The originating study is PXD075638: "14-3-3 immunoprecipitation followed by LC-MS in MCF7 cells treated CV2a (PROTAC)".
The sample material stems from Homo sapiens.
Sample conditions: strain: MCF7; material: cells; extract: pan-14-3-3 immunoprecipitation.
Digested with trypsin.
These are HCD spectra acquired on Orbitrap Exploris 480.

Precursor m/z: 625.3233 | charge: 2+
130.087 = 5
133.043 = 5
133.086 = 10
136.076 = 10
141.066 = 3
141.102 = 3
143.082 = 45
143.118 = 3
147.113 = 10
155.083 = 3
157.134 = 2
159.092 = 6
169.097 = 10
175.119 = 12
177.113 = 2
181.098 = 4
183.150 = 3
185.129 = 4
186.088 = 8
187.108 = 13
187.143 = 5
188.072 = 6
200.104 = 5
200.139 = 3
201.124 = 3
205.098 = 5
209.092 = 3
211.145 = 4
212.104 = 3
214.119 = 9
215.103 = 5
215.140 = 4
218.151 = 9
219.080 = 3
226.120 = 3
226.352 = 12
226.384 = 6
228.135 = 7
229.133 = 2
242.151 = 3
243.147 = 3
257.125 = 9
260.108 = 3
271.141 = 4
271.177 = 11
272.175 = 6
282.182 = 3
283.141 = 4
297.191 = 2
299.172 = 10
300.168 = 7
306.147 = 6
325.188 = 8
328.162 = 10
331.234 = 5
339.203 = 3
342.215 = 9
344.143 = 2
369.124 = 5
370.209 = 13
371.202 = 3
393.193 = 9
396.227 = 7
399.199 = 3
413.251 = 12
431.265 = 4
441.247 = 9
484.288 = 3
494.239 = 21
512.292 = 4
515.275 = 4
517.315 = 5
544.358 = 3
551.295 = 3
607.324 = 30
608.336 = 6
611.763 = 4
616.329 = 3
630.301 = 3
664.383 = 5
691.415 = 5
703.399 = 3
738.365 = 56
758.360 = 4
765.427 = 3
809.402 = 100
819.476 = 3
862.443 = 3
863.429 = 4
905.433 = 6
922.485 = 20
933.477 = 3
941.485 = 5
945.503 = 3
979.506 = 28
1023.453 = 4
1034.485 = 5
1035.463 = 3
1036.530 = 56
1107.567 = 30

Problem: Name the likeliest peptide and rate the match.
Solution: AAAGGLAMLTSMR (99%)

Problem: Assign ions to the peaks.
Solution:
mz,ion
143.082,b(2)
157.134,int(LA-CO)
175.119,y(1)
185.129,int(LA)
186.088,int(AGG)
187.143,int(LT-CO)
200.104,int(AAG)
214.119,b(3)
215.140,int(LT)
219.080,int(SM)
228.135,int(GGL)
242.151,int(GLA)
243.147,a(4)
257.125,int(AAGG)
271.141,b(4)
299.172,int(AGGL)
300.168,a(5)
328.162,b(5)
393.193,y(3)
413.251,a(6)
441.247,b(6)
494.239,y(4)
607.324,y(5)
738.365,y(6)
809.402,y(7)
922.485,y(8)
979.506,y(9)
1036.530,y(10)
1107.567,y(11)

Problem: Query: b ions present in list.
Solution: b2, b3, b4, b5 and b6.